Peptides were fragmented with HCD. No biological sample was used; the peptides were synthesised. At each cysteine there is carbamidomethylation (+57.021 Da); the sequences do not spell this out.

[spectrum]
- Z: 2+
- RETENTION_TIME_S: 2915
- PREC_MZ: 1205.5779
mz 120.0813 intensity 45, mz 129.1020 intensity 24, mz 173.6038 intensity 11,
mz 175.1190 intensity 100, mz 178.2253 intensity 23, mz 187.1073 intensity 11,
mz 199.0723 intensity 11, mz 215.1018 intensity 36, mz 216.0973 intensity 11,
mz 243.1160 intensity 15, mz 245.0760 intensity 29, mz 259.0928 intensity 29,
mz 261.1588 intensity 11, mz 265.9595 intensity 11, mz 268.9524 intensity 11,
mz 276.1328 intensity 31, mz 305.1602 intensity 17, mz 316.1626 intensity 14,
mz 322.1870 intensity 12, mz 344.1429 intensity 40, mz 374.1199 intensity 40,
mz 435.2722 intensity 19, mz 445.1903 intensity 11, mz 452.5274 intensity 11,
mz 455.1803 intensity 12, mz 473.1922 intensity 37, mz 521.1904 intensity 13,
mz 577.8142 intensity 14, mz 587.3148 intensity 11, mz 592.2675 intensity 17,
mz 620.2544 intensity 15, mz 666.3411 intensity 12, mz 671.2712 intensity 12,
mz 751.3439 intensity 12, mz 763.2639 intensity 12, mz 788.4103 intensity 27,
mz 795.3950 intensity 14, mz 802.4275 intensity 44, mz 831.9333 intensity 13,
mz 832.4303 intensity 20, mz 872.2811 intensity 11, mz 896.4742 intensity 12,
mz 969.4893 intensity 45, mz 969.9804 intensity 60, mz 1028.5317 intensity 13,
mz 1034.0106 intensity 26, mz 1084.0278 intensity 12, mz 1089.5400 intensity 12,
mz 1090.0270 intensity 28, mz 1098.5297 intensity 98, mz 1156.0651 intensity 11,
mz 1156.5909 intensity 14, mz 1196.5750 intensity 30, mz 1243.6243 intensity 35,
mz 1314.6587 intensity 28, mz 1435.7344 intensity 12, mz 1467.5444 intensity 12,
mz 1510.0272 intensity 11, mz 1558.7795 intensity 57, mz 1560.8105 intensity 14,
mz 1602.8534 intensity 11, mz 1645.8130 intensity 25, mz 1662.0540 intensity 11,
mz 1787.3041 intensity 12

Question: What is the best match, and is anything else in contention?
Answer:
  VDEEFQSPFASQSRGYFLFR: 99%

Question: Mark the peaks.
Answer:
- Imm-F, 120.0813
- y1+, 175.1190
- a2+, 187.1073
- b2+, 215.1018
- QS internal, 216.0973
- DE internal, 245.0760
- EE internal, 259.0928
- FL internal, 261.1588
- FQ internal, 276.1328
- y2-NH3+, 305.1602
- y2+, 322.1870
- b3+, 344.1429
- DEE internal, 374.1199
- y3+, 435.2722
- a4+, 445.1903
- b4-H2O+, 455.1803
- b4+, 473.1922
- DEEF internal, 521.1904
- b5+, 620.2544
- y11++, 666.3411
- y13++, 788.4103
- y6+, 802.4275
- y14++, 831.9333
- y14++ isotope, 832.4303
- y16++, 969.4893
- y8-NH3+, 1028.5317
- y17++, 1034.0106
- y18-H2O++, 1089.5400
- y18-NH3++, 1090.0270
- y18++, 1098.5297
- y19++, 1156.0651
- y9-NH3+, 1156.5909
- precursor-H2O++, 1196.5750
- y10-NH3+, 1243.6243
- y11-NH3+, 1314.6587
- y13-NH3+, 1558.7795
- y14-NH3+, 1645.8130